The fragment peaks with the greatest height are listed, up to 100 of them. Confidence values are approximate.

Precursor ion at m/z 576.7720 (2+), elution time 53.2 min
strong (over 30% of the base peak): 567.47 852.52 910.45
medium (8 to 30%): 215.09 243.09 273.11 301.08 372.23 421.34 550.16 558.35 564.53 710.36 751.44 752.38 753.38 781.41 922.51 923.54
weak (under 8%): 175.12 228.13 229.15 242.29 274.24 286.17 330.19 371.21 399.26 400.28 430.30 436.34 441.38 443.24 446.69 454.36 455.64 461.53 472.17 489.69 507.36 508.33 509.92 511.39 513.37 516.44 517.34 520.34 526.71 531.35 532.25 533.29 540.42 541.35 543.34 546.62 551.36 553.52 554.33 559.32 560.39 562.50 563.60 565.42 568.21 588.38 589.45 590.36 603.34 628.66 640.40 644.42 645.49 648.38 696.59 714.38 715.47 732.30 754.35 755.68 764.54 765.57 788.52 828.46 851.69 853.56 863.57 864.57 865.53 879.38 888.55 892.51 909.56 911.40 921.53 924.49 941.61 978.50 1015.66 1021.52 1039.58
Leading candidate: IEEAC[Carbamidomethyl]EFVR
Posterior probability: 99%
Modified residues: carbamidomethylation on C5
Theoretical neutral mass: 1151.5281 Da
Mass error: +1.2 ppm
Share of listed intensity explained: 44%
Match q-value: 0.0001
Protein match: 5'-nucleotidase YutF (yutF, O32125)
Residues: 22-30
Protein's organism: Bacillus subtilis
Measured neutral mass: 1151.529 Da
Peak annotations:
ion	m/z
y7	910.45
precursor-H2O++	567.47
y5	710.36
y6	781.41
b2	243.09
y4	550.16
a2	215.09
b3	372.23
y3	421.34
b8	978.50
b4	443.24
y8	1039.58
b6	732.30
y2	274.24
b7	879.38
y7-H2O	892.51
y1	175.12
y4 M+1	551.36
b5	603.34
y7 M+1	911.40
y8-H2O	1021.52
b6-H2O	714.38

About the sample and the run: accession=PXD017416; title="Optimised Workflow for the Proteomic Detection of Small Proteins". The sample analysed here came from Bacillus subtilis subsp. subtilis str. 168. Recorded for this sample: strain: 168 trp+; material: cells; extract: trypsin digest; method: LTQ Orbitrap Elite, CID. The proteins underwent trypsin digestion. The data were collected using CID fragmentation. The fragment scans are low resolution (about ±0.5 m/z).